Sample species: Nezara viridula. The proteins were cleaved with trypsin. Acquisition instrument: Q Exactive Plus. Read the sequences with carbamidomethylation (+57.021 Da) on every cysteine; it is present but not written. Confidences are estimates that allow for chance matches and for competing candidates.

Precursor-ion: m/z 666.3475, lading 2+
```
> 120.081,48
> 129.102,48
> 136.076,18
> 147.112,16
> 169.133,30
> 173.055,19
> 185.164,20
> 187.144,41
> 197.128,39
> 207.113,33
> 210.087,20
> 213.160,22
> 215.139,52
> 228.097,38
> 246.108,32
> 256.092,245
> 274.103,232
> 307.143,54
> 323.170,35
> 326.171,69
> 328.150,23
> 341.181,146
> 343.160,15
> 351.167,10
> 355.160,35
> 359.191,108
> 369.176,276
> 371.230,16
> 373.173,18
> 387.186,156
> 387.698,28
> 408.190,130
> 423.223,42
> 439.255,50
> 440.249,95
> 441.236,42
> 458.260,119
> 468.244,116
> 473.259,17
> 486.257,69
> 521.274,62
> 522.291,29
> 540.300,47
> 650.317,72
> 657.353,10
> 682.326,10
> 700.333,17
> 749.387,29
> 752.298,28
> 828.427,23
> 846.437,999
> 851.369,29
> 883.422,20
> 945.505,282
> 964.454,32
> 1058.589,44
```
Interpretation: N[Deamidated]GTIVPVEITCK (firm)
Modified residues: deamidation on N1 | Molecular formula: C57H98N14O20S | Precursor mass error: +0.1 ppm | Matched intensity: 82% | Backbone bonds with an ion: 10 of 11 | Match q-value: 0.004 | Source protein: UMP-CMP kinase (NEZAVI_LOCUS14224, A0A9P0HRT0) | Measured neutral mass: 1330.680 Da | Residues whose order the peaks leave open: N1-G2
Labelled peaks: 129.102: y1-H2O+, 147.112: y1+, 169.133: internal VP-CO, 173.055: b2+, 185.164: internal IV-CO, 187.144: internal TI-CO, 197.128: internal VP, 213.160: internal IV, 215.139: internal TI, 246.108: a3+, 256.092: b3-H2O+, 274.103: b3+, 307.143: y2+, 326.171: internal PVE, 359.191: a4+, 369.176: b4-H2O+, 371.230: internal GTIV, 387.186: b4+, 408.190: y3+, 439.255: internal PVEI, 458.260: a5+, 468.244: b5-H2O+, 473.259: y8++, 486.257: b5+, 521.274: y4+, 540.300: internal PVEIT, 650.317: y5+, 700.333: internal PVEITC, 749.387: y6+, 828.427: y7-H2O+, 846.437: y7+, 945.505: y8+, 1058.589: y9+